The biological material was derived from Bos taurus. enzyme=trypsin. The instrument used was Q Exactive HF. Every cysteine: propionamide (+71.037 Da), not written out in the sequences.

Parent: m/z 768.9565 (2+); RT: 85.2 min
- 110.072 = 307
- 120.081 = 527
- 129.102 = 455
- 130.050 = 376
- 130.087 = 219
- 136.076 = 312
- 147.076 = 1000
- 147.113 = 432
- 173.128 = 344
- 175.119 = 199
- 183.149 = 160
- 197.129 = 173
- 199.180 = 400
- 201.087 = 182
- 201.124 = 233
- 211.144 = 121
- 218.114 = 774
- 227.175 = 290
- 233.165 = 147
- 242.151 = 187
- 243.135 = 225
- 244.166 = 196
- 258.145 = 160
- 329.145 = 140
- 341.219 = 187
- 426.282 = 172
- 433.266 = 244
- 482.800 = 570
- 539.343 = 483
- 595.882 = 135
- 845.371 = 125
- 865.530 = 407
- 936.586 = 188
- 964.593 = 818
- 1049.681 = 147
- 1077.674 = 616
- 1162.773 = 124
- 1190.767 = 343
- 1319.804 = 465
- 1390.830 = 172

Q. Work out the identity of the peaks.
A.
y1 +Q	147.076
y2 +A	218.114
b4	426.282
b9	865.530
b9++	433.266
b10 +V	964.593
b10++	482.800
b11 +L	1077.674
b11++	539.343
b12 +L	1190.767
b12++	595.882
b13 +E	1319.804
b14 +A	1390.830
y1-NH3	130.050
y2-NH3	201.087
y3-H2O	329.145
a2	129.102
a11	1049.681
a12	1162.773
LL-CO internal	199.180
LL internal	227.175
LE internal	243.135

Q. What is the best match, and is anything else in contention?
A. GVLRPGTALVLLEAQ (very high, 99%)